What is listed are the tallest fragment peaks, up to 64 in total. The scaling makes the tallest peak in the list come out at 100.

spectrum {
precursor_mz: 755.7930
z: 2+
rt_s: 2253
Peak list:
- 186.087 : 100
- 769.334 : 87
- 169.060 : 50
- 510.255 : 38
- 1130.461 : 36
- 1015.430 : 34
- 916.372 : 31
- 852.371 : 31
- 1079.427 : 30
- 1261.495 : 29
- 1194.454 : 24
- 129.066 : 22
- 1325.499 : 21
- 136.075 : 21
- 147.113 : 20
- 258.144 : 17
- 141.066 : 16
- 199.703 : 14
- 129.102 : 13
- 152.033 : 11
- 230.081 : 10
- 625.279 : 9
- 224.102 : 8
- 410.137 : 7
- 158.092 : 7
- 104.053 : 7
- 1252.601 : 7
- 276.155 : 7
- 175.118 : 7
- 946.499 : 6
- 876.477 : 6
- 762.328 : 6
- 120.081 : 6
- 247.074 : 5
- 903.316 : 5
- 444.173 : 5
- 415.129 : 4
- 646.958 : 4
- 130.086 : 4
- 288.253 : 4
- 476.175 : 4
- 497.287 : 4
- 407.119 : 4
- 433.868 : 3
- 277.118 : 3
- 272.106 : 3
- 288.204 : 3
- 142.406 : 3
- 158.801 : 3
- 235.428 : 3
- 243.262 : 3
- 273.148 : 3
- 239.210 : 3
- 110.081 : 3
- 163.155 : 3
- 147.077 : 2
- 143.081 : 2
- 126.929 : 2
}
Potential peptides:
* GQMDYM(+15.99)GSDSFEK (99%)
Molecular formula: C62H91N15O25S2; Precursor mass error: -2.5 ppm; Matched intensity: 79%; Backbone bonds with an ion: 9 of 12; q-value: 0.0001; Protein match: glycogenin glucosyltransferase (A0A3Q0KC44); Organism: Schistosoma mansoni; Precursor neutral mass: 1509.571 Da; Residues the ladder does not order: G1-Q2, G7-S8, S10-F11
Identified fragments: 147.11 -> y1, 276.16 -> y2, 510.26 -> y4, 625.28 -> y5, 769.33 -> y7, 916.37 -> y8, 1079.43 -> y9, 1194.45 -> y10, 1325.50 -> y11, 186.09 -> b2, 129.10 -> y1-H2O, 130.09 -> y1-NH3, 258.14 -> y2-H2O, 852.37 -> y8-CH4SO, 1015.43 -> y9-CH4SO, 1130.46 -> y10-CH4SO, 1261.50 -> y11-CH4SO, 169.06 -> b2-NH3, 415.13 -> b4-NH3, 158.09 -> a2, 247.07 -> internal MD, 277.12 -> internal FE, 407.12 -> internal M(+15.99)GSD, 410.14 -> internal MDY, 104.05 -> imm(M), 120.08 -> imm(F), 136.08 -> imm(Y)

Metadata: Sample origin: Schistosoma mansoni. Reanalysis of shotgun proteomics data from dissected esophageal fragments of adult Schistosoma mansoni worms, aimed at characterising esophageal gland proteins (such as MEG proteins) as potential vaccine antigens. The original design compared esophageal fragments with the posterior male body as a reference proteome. Experimental condition: material: esophageal fragment of adult worm; time: adult, 45 days after mouse infection. Proteins were subjected to digestion with trypsin. The instrument used was Q Exactive HF.